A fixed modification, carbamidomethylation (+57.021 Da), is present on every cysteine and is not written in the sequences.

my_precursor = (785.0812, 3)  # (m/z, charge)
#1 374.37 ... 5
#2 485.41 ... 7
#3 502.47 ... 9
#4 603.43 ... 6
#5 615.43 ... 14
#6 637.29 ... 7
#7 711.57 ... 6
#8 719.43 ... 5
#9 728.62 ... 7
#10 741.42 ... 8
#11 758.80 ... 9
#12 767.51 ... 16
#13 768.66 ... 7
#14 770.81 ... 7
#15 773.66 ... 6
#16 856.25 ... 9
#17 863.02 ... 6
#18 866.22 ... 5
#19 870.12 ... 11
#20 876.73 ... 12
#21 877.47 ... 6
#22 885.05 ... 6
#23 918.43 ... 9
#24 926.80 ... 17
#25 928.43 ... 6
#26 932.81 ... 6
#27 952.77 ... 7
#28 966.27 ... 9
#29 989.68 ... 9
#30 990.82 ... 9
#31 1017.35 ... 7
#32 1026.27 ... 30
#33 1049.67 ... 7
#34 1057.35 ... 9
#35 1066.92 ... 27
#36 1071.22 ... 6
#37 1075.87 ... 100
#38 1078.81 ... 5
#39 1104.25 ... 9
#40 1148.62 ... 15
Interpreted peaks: 374.37 [y4+], 502.47 [y5+ +Q], 615.43 [y6+ +L], 728.62 [y7+ +L], 932.81 [y9+ +FG], 989.68 [y10+ +G], 603.43 [y12++ +SE], 1049.67 [b9+], 1148.62 [b10+ +V], 870.12 [b16++], 926.80 [b17++ +L], 990.82 [b18++ +Q], 1026.27 [b19++ +A], 1075.87 [b20++ +V], 1104.25 [b21++ +G], 485.41 [y5-NH3+], 767.51 [y8-H2O+], 918.43 [b8-H2O+], 1066.92 [b20-H2O++]
Best match: VDVKDYDTLVSEGFGLLQAVGK
ID confidence: 99%
Formula: C106H169N25O35 | Calculated mass: 2352.2213 Da | Intensity explained: 68% | Bond coverage: 11 of 21 | Precursor neutral mass: 2352.222 Da

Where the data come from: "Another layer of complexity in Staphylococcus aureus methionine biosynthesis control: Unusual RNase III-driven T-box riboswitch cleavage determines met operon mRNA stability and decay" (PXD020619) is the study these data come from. This one is from Staphylococcus aureus subsp. aureus str. Newman. Sample conditions: strain: Newman; material: cells; medium: chemically defined medium without methionine; treatment: methionine addition after methionine deprivation; dose: 10 mM methionine. Peptides were produced with trypsin as the protease. Expect fragment mass errors of up to 0.5 m/z.